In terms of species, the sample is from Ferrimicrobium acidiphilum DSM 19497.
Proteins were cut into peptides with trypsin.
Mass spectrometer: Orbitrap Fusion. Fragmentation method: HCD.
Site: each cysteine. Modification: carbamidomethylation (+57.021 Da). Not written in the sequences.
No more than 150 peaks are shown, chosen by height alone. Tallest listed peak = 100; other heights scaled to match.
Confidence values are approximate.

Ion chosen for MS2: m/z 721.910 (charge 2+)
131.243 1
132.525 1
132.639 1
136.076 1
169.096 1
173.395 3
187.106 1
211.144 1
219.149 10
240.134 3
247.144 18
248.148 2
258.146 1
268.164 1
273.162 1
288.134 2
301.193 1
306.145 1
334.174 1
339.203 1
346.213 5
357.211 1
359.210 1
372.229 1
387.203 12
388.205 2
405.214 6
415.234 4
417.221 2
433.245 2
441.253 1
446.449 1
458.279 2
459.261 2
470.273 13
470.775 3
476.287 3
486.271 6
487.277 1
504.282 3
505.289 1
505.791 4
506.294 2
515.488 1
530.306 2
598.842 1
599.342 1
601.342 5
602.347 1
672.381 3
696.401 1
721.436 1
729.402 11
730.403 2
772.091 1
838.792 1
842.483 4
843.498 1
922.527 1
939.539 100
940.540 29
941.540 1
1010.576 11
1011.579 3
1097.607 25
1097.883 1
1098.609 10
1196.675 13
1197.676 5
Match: FVVSAPLGAALNQR
Conf.: 99%
Modifications: none | Elemental formula: C65H107N19O18 | Calculated monoisotopic mass: 1441.8041 Da | Source protein: Multidrug resistance protein Stp (stp1, A0A0D8FU50) | Protein positions: 319-332 | Specificity: one end was not made by the enzyme | Order not shown by the fragments: F1-V2, P6-L7, N12-R14
Peak identities: 169.096 is int(AP), 187.106 is int(VS), 211.144 is int(PL), 219.149 is a2, 240.134 is int(VSA-H2O), 247.144 is b2, 248.148 is b2 iso1, 258.146 is int(VSA), 268.164 is int(PLG), 339.203 is int(APLG), 346.213 is b3, 357.211 is int(VVSA), 415.234 is b4-H2O, 417.221 is y3, 433.245 is b4, 470.273 is y9^2+, 470.775 is y9^2+ iso1, 476.287 is a5, 486.271 is b5-H2O, 487.277 is b5-H2O iso1, 504.282 is b5, 505.289 is b5 iso1, 505.791 is y10^2+, 506.294 is y10^2+ iso1, 530.306 is y4, 598.842 is y12^2+, 599.342 is y12^2+ iso1, 672.381 is y6, 729.402 is y7, 730.403 is y7 iso1, 842.483 is b9, 939.539 is y9, 940.540 is y9 iso1, 941.540 is y9 iso2, 1010.576 is y10, 1011.579 is y10 iso1, 1097.607 is y11, 1098.609 is y11 iso1, 1196.675 is y12, 1197.676 is y12 iso1